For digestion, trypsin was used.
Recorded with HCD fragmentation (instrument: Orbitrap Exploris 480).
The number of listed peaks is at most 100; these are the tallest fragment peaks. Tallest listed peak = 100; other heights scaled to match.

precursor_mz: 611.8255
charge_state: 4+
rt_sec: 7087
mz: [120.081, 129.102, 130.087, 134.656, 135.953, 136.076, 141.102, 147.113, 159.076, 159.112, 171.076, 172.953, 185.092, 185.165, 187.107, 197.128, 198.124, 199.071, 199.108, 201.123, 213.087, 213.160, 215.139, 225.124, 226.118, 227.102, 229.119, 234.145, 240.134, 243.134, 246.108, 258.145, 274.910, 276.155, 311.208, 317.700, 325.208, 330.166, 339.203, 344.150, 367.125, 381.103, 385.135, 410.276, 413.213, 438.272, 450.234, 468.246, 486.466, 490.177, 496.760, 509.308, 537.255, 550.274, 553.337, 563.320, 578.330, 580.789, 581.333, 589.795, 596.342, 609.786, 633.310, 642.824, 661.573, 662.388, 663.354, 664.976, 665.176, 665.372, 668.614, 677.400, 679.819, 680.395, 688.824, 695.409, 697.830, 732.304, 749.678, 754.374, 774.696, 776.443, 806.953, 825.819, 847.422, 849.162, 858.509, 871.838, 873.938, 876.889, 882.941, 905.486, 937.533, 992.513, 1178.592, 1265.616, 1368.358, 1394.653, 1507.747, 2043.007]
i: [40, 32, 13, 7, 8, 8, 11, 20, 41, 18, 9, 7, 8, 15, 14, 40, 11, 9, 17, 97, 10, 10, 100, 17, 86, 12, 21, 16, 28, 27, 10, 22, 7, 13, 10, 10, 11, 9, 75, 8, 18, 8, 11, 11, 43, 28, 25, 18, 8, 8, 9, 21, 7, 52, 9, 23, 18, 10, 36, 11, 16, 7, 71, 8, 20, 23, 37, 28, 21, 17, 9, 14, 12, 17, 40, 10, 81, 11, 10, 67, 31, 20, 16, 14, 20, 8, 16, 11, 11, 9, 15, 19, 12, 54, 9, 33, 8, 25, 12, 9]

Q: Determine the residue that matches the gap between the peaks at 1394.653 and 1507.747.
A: Observed difference: 113.094. Matching residue: leucine or isoleucine (L/I). Residue mass: 113.084.

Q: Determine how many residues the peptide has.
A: Residues: 21.

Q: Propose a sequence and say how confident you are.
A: ELPQLVASVIESE[+57.0215]SEILHHEK
Conf.: 90%

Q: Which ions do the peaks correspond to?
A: {"y1+ +K": 147.11, "y2+ +E": 276.16, "y3+ +H": 413.21, "y4+ +H": 550.27, "y5+ +L": 663.35, "y6+ +I": 776.44, "y7+ +E": 905.49, "y8+ +S": 992.51, "y8++": 496.76, "y9+ +E[+57.0215]": 1178.59, "y9++": 589.80, "y10+ +S": 1265.62, "y10++": 633.31, "y11+ +E": 1394.65, "y11++": 697.83, "y12+ +I": 1507.75, "y12++": 754.37, "y14++ +SV": 847.42, "y15++ +A": 882.94, "b2+ +EL": 243.13, "b4+ +PQ": 468.25, "b5+ +L": 581.33, "b6+ +V": 680.40, "b9+ +ASV": 937.53, "y1-H2O+": 129.10, "y1-NH3+": 130.09, "y2-H2O+": 258.15, "y9-H2O++": 580.79, "y11-H2O++": 688.82, "y15-H2O++": 873.94, "b2-H2O+": 225.12, "b4-H2O+": 450.23, "b5-H2O+": 563.32, "b6-H2O+": 662.39, "a2+": 215.14, "a5+": 553.34, "AS internal": 159.08, "SV-CO internal": 159.11, "LV-CO internal": 185.17, "SV internal": 187.11, "PQ-CO internal": 198.12, "LV internal": 213.16, "PQ internal": 226.12, "IES internal": 330.17, "LPQ internal": 339.20, "PQLV internal": 438.27, "ESE[+57.0215]S internal": 490.18, "PQLVA internal": 509.31, "PQLVAS internal": 596.34}

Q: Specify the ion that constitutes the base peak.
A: The signal at m/z 215.139 corresponds to a2+, namely the first 2 residues (EL), charge 1+, minus CO.

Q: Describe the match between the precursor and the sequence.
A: We calculate m/z 611.8221, so the error is +5.5 ppm.

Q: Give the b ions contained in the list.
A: b2, b4, b5, b6 and b9.

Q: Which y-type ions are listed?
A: y1, y2, y3, y4, y5, y6, y7, y8, y9, y10, y11, y12, y14 and y15.